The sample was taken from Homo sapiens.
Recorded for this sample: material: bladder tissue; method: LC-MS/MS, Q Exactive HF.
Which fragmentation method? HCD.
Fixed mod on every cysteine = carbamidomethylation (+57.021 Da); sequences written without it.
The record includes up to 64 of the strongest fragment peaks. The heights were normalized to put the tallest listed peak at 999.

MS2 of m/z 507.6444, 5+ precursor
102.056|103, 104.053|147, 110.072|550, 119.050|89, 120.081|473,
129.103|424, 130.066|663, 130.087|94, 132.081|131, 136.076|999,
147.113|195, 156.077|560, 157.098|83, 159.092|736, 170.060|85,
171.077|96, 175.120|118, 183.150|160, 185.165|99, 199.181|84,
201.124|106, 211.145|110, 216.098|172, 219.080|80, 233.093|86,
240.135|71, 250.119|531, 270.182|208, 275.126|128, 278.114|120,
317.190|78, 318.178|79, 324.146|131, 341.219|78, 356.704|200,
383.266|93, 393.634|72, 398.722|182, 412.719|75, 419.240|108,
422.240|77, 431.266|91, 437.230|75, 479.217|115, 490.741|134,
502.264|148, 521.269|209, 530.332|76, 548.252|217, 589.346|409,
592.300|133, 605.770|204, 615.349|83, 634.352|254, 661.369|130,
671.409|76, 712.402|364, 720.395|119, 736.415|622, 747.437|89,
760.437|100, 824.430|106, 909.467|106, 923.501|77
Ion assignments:
102.056 immonium E
104.053 immonium M
110.072 immonium H
136.076 immonium Y
156.077 y1
159.092 immonium W
275.126 y2-H2O
437.230 int IWH
479.217 y3
490.741 y7++
548.252 y8++
592.300 y4
605.770 y9++
720.395 y5
923.501 b8
Candidates, best first:
  YPIEHGIITNWDDMEKIWHH (confidence 90%)
Modified residues: none
Precursor error: +0.3 ppm
Cleavages seen: 8 of 19
Precursor neutral mass: 2533.186 Da
Stretches of unproven order: Y1-I8, T9-W11, M14-E15, W18-H19